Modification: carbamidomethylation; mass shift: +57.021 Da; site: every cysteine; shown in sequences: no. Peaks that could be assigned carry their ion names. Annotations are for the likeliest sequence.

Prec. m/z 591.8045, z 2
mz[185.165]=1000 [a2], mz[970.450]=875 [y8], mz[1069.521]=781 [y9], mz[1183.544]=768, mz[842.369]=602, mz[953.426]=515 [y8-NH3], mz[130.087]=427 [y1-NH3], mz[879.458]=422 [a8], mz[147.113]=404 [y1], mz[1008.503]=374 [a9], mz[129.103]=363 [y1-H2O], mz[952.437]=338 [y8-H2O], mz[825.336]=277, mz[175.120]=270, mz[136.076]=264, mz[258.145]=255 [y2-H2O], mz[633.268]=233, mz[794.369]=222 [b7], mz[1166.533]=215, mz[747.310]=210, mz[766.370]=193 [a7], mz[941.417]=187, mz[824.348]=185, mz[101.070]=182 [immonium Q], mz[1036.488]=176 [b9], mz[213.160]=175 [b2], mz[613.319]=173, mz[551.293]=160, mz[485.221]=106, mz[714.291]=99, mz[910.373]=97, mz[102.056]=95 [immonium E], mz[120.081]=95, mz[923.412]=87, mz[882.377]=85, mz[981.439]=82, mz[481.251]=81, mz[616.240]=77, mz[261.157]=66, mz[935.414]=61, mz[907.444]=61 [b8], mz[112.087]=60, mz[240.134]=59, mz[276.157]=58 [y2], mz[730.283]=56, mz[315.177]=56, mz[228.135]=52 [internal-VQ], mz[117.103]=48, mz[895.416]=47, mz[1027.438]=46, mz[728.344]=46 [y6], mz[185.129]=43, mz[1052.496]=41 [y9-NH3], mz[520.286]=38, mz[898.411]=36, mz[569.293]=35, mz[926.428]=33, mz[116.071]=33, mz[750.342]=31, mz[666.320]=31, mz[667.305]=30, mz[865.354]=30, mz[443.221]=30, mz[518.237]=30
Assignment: IVQNDTTLEK + a sodium ion in place of a proton (+21.982 Da) (site open)
How sure: 90%
Protein: Arginine deiminase (arcA, A0AA87TEY8); Residues: 310-319; Observed mass: 1181.594 Da

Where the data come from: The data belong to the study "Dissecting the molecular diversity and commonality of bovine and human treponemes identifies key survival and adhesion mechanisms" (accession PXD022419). Conditions of this sample: organism: Treponema sp. T19; material: cell pellet. Enzymatic digestion was performed using trypsin. These spectra were measured on Q Exactive.